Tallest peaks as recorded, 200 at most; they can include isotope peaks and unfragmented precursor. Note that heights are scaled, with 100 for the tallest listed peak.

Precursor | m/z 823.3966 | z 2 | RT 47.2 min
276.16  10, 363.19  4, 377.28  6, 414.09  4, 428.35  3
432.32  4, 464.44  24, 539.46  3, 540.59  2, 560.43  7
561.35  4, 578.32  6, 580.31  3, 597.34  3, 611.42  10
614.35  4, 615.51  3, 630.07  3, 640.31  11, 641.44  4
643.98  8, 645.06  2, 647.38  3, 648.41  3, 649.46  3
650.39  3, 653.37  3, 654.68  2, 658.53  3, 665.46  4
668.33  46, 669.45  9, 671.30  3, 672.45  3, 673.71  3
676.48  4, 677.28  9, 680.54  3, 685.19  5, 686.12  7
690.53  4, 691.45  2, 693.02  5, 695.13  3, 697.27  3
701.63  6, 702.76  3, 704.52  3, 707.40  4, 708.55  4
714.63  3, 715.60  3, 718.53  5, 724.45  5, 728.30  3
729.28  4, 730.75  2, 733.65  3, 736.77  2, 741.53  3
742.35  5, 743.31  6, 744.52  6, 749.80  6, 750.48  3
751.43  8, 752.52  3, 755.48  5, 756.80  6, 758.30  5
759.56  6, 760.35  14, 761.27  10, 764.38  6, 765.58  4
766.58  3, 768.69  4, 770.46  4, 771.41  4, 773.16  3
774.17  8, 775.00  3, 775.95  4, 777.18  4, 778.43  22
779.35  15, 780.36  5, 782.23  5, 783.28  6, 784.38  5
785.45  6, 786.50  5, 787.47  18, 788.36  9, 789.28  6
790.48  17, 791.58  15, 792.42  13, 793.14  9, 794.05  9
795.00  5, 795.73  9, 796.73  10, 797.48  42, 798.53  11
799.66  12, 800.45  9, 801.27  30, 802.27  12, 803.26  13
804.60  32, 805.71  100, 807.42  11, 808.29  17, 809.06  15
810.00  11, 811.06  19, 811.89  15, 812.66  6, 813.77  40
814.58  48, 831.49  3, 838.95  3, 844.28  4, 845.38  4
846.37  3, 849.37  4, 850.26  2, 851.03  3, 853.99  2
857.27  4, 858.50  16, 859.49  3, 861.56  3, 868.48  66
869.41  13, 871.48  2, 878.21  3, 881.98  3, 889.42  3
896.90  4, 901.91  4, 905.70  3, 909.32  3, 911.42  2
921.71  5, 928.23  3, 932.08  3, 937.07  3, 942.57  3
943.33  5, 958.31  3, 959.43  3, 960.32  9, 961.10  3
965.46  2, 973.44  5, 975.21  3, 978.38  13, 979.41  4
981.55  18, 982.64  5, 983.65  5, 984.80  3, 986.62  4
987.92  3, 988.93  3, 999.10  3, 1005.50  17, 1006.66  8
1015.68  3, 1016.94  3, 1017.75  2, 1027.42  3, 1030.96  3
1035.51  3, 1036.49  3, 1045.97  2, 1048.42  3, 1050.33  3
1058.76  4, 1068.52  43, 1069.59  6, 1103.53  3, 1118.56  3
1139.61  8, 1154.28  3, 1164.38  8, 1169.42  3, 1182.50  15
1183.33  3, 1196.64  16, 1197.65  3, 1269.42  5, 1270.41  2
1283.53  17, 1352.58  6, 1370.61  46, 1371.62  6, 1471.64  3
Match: FQSSGASLAEGFSTTR (0.99)
Chemical formula: C70H108N20O26; Theoretical neutral mass: 1644.7744 Da; Bonds covered: 12 of 15; Neutral mass: 1644.779 Da
What each peak is: {"377.28": "y(3)", "611.42": "y(5)", "668.33": "y(6)", "797.48": "y(7)", "868.48": "y(8)", "981.55": "y(9)", "1068.52": "y(10)", "1139.61": "y(11)", "1196.64": "y(12)", "1283.53": "y(13)", "363.19": "b(3)", "578.32": "b(6)", "778.43": "b(8)", "849.37": "b(9)", "978.38": "b(10)", "1035.51": "b(11)", "1182.50": "b(12)", "1471.64": "b(15)", "647.38": "b(7)-H2O", "760.35": "b(8)-H2O", "276.16": "b(2) or y(2)", "1370.61": "y(14) or b(14)", "814.58": "precursor-H2O²⁺", "669.45": "y(6) M+1", "798.53": "y(7) M+1", "850.26": "b(9) M+1", "869.41": "y(8) M+1", "979.41": "b(10) M+1", "982.64": "y(9) M+1", "1069.59": "y(10) M+1", "1183.33": "b(12) M+1", "1197.65": "y(12) M+1"}

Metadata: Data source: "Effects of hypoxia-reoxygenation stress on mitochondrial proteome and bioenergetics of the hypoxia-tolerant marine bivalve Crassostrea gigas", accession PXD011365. Biological source: Magallana gigas. Recorded for this sample: material: gill mitochondria. Proteins were digested with trypsin. Fragmentation was done with CID. The fragment scans are low resolution (about ±0.5 m/z).